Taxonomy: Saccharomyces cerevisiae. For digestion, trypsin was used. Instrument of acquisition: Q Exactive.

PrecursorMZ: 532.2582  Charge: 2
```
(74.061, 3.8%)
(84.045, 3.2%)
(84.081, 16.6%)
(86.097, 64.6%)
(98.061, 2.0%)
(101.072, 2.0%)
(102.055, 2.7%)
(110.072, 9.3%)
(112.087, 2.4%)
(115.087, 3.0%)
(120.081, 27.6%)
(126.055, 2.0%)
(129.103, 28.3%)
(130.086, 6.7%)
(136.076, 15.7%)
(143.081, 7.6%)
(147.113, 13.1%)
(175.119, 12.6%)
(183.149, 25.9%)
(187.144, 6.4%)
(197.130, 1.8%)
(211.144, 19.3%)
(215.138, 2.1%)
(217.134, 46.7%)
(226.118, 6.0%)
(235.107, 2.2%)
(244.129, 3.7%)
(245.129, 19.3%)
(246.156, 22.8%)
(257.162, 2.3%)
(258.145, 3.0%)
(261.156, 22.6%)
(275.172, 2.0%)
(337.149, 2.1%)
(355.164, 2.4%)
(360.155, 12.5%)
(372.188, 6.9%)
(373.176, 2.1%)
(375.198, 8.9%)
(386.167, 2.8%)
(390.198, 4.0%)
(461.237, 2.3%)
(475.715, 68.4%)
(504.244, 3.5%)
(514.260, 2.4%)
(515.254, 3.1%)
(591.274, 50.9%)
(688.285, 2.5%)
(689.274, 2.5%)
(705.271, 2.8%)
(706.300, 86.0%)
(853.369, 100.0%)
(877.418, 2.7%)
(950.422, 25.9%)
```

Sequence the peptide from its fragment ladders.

A precursor at m/z 532.2582 with charge 2+ means a neutral mass of 1062.502 Da.

Take water plus a proton (19.018) as the start and read the y series from the C-terminus:
y1 175.119: +156.101 = R
y2 246.156: +71.037 = A
y3 375.198: +129.042 = E
y4 504.244: +129.046 = E
y5 591.274: +87.030 = S
y6 706.300: +115.026 = D
y7 853.369: +147.069 = F
y8 950.422: +97.053 = P
How far from the last y ion to MH+? 113.09 = L/I

Match = LPFDSEEAR, mass (calc.) = 1062.498 Da. Caveat: nothing in these steps tells L from I.

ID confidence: high
Identified fragments:
y7	853.37
y6	706.30
y8(2+)	475.72
immonium L/I	86.10
y5	591.27
internal PF-28	217.13
immonium F	120.08
a2	183.15
y8	950.42
y2	246.16
internal PF	245.13
b2	211.14
y1	175.12
internal PFD	360.16
y3	375.20
y4	504.24
immonium E-18	84.05
internal PFDSEE	705.27
immonium E	102.06
y6-17	689.27
y6-18	688.29
immonium R-17	112.09